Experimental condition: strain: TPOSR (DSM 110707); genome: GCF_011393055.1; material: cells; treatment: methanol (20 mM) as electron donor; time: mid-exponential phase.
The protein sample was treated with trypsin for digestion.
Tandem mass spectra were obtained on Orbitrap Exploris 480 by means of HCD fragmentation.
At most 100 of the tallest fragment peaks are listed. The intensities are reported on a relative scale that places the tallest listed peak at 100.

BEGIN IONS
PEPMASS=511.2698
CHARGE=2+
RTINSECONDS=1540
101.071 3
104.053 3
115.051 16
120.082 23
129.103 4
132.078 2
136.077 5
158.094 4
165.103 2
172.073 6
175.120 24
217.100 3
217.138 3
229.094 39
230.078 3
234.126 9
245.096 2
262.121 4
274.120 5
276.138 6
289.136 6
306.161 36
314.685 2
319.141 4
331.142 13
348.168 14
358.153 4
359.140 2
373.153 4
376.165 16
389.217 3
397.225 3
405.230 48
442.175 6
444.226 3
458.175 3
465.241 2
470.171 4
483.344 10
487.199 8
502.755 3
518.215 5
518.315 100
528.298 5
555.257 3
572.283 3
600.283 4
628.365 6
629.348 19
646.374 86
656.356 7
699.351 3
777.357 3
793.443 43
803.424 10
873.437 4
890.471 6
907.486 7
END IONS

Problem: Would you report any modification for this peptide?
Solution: No, there is none to report.

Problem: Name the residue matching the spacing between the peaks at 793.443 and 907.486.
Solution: The gap equals 114.043 and corresponds to asparagine (N), which has a residue mass of 114.043.

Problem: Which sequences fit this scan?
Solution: GGNFQLVMR
Est. probability: 0.99

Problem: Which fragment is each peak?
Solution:
101.071  imm Q
104.053  imm M
115.051  b2
120.082  imm F
158.094  y1-NH3
172.073  int(GN)
175.120  y1
229.094  b3
234.126  int(NF-CO)
262.121  int(NF)
276.138  int(FQ)
289.136  y2-NH3
306.161  y2
319.141  int(GNF)
348.168  a4
358.153  b4-H2O
359.140  b4-NH3
376.165  b4
389.217  int(FQL)
397.225  y6 2+
405.230  y3
487.199  b5-NH3
502.755  precursor-NH3 2+
518.315  y4
600.283  b6-NH3
629.348  y5-NH3
646.374  y5
699.351  b7-NH3
793.443  y6
907.486  y7

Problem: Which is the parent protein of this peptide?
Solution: UPF0251 protein SAMN02745219_01049 (SAMN02745219_01049, A0A1M6DY21, Desulfofundulus thermosubterraneus), residues 91 to 99.

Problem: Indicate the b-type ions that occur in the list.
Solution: b2, b3 and b4.